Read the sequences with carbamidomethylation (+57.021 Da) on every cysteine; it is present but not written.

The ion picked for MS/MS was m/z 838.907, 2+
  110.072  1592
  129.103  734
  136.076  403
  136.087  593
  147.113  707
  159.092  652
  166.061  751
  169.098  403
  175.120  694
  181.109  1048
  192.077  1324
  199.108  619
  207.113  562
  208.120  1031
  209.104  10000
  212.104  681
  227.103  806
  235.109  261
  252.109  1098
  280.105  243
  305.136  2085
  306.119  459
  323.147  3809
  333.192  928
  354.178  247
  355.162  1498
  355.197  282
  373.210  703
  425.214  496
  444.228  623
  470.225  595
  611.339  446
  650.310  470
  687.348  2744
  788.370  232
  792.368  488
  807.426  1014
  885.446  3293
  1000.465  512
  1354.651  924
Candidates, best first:
1. AHNPTGVDPTPEQWK [0.99]
Modified residues: none
Chemical formula: C74H109N21O24
Theoretical neutral mass: 1675.7954 Da
Explained intensity: 79%
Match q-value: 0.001
Protein match: Aspartate aminotransferase (NCU08411, V5IQA2)
Position in protein: 211-225
Species: Neurospora crassa
Specificity: one end was not made by the enzyme
Order not fixed by the main ion series: A1-H2, P4-V7, P9-T10, P11-Q13
Annotation:
209.104 b2
323.147 b3
885.446 y7
687.348 y5
305.136 b3-H2O
110.072 Imm-H
355.162 int(PEQ)
252.109 int(HN)
181.109 a2
333.192 y2
1354.651 y12
227.103 int(PE)
129.103 y1-H2O
147.113 y1
212.104 int(NP)
159.092 Imm-W
444.228 y3-NH3
199.108 int(PT)
470.225 int(PTGVD)
1000.465 y8
792.368 b8
306.119 b3-NH3
355.197 int(PTGV)

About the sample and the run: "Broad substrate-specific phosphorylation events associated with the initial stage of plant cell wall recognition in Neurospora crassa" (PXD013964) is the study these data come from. The sample was prepared from Neurospora crassa. Sample conditions: strain: FGSC 2489; genotype: wild type; medium: Vogel's salts, pre-grown on 2% sucrose; treatment: D-xylose; dose: 2 mM; time: 2 minute. Digestion of the proteins employed trypsin. Spectrometer: Q Exactive.